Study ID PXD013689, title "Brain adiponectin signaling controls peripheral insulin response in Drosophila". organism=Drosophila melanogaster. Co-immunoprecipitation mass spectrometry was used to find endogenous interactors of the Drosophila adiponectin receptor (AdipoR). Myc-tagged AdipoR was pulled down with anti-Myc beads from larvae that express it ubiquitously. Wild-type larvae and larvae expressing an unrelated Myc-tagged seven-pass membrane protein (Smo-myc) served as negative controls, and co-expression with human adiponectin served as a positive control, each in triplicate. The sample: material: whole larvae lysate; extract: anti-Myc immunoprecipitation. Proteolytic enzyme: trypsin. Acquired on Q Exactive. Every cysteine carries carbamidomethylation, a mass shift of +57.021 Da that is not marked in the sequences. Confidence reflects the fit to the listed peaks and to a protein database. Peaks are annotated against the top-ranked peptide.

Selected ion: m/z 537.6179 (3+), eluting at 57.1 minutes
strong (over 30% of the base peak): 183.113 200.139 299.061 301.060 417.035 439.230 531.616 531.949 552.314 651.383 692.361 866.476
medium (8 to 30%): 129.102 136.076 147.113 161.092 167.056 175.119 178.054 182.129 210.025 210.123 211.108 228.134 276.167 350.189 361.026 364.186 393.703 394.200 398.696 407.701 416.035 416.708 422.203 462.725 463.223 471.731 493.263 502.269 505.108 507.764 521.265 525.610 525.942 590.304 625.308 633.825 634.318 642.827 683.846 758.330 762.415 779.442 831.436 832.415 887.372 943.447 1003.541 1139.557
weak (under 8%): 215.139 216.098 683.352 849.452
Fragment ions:
- 175.119: y1
- 276.167: y2
- 439.230: y3
- 552.314: y4
- 651.383: y5
- 779.442: y6
- 866.476: y7
- 1003.541: y8
- 502.269: y8++
- 642.827: y10++
- 692.361: y11++
- 228.134: b2
- 416.708: b7++
- 422.203: y3-NH3
- 762.415: y6-NH3
- 849.452: y7-NH3
- 493.263: y8-H2O++
- 1139.557: y9-NH3
- 633.825: y10-H2O++
- 634.318: y10-NH3++
- 683.352: y11-H2O++
- 683.846: y11-NH3++
- 210.123: b2-H2O
- 211.108: b2-NH3
- 590.304: b5-H2O
- 364.186: b6-H2O++
- 407.701: b7-H2O++
- 943.447: b8-NH3
- 471.731: b8-H2O++
- 521.265: b9-H2O++
- 200.139: a2
- 531.616: precursor-H2O+++
- 216.098: SQ internal
- 136.076: imm(Y)
- 531.949: precursor-H2O+++ M+1
Sequence: QVVQH(ox)HSQVIYTR, probability 75%